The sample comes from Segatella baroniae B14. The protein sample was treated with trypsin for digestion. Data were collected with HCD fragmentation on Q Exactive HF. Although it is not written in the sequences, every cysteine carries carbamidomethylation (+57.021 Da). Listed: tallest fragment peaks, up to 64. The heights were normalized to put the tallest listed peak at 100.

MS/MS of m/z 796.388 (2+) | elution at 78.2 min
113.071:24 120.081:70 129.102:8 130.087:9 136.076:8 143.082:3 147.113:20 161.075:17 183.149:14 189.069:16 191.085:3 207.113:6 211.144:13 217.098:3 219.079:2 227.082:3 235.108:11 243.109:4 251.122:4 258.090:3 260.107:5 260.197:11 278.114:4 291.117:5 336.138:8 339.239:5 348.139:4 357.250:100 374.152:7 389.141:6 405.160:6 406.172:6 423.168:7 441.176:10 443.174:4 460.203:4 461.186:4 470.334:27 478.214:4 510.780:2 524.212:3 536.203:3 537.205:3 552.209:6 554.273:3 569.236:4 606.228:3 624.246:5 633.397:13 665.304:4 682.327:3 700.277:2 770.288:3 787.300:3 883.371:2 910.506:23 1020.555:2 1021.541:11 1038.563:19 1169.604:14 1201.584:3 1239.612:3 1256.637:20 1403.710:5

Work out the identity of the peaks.
147.113 y1
260.197 y2
357.250 y3
470.334 y4
633.397 y5
910.506 y7
1038.563 y8
1169.604 y9
1256.637 y10
1403.710 y11
189.069 b2
336.138 b3
423.168 b4
129.102 y1-H2O
130.087 y1-NH3
339.239 y3-H2O
1021.541 y8-NH3
1239.612 y10-NH3
405.160 b4-H2O
536.203 b5-H2O
161.075 a2
183.149 internal LP-CO
191.085 internal SM-CO
207.113 internal FS-CO
211.144 internal LP
217.098 internal FS-H2O
219.079 internal SM
235.108 internal FS
243.109 internal QN
260.107 internal MQ
278.114 internal NY
374.152 internal MQN
406.172 internal QNY
441.176 internal NYY
461.186 internal SMQN
569.236 internal QNYY
120.081 Imm-F
136.076 Imm-Y

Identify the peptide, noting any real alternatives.
GMFSMQNYYLPLK, probability 0.99

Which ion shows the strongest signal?
The ion y3 gives the peak at m/z 357.250; it corresponds to the last 3 residues (PLK), charge 1+.

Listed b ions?
b2, b3 and b4.

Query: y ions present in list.
y1, y2, y3, y4, y5, y7, y8, y9, y10 and y11.

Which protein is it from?
Phosphoenolpyruvate carboxykinase (ATP) (pckA, D8DZS4), residues 210 to 222.